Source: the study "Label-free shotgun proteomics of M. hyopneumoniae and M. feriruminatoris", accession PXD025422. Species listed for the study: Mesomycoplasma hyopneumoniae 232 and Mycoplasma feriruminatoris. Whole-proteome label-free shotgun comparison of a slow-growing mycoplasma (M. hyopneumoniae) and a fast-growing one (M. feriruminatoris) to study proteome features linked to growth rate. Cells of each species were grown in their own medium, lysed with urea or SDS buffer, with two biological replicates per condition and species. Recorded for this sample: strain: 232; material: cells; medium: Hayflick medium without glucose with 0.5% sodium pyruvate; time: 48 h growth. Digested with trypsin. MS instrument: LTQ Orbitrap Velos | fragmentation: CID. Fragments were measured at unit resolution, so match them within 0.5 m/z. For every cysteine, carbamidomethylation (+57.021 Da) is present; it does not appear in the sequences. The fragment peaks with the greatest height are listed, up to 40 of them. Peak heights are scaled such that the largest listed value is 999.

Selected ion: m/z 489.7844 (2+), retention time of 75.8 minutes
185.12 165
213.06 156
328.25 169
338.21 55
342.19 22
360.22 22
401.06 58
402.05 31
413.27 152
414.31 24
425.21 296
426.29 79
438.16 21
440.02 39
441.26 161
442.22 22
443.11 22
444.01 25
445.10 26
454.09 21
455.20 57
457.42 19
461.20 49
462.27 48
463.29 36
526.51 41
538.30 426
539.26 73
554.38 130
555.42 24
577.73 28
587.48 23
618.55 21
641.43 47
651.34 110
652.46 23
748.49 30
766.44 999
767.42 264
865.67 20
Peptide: LVDILSYR (99%)
PTMs: none; Formula: C45H75N11O13; Mass error: -0.3 ppm; Bond coverage: 5 of 7; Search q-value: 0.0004; Protein: ABC3 transporter permease C-terminal domain-containing protein (mhp452, Q600K3); Residues: 779-786; Taxon: Mesomycoplasma hyopneumoniae; Order not shown by the fragments: L1-V2, Y7-R8
Annotated peaks: 766.44 = y6 | 538.30 = y4 | 425.21 = y3 | 767.42 = y6 isotope | 328.25 = b3 | 185.12 = a2 | 441.26 = b4 | 213.06 = b2 | 413.27 = a4 | 554.38 = b5 | 651.34 = y5 | 426.29 = y3 isotope | 539.26 = y4 isotope | 338.21 = y2 | 641.43 = b6 | 748.49 = y6-H2O | 555.42 = b5 isotope | 652.46 = y5 isotope | 442.22 = b4 isotope